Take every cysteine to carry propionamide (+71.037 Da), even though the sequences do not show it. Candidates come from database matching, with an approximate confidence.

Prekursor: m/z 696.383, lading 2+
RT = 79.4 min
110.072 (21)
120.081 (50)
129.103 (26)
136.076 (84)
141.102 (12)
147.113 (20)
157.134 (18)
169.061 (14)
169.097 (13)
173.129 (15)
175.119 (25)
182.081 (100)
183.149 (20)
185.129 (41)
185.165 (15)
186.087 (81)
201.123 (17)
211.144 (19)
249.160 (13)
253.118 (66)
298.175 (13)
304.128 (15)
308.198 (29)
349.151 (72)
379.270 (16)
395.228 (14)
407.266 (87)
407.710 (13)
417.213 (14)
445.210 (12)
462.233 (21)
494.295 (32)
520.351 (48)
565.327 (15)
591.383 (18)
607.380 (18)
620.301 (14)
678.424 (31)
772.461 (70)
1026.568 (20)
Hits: {"ANYLASPPLVIAY": "99%"}
Modifications: none
Source protein: Cytoplasmic aconitate hydratase (ACO1, Q0VCU1)
Position in protein: 548-560
Observed mass: 1390.751 Da
Residues the ladder does not order: A1-N2, A5-S6, P7-V10
Ion assignments:
* 182.081 = y1
* 253.118 = y2
* 772.461 = y7
* 186.087 = b2
* 349.151 = b3
* 462.233 = b4
* 620.301 = b6
* 1026.568 = b10
* 169.061 = b2-NH3
* 445.210 = b4-NH3
* 157.134 = int LA-CO
* 183.149 = int PL-CO
* 185.129 = int LA
* 211.144 = int PL
* 308.198 = int PPL
* 395.228 = int SPPL
* 407.266 = int PPLV
* 520.351 = int PPLVI
* 591.383 = int PPLVIA
* 136.076 = Imm-Y

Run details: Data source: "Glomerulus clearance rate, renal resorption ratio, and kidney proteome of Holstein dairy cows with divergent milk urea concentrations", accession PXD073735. Taxonomy: Bos taurus. Sample conditions: strain: German Holstein; material: kidney cortex and medulla; medium: total mixed ration, 15% crude protein. The proteins underwent trypsin digestion. MS/MS acquired on Q Exactive HF.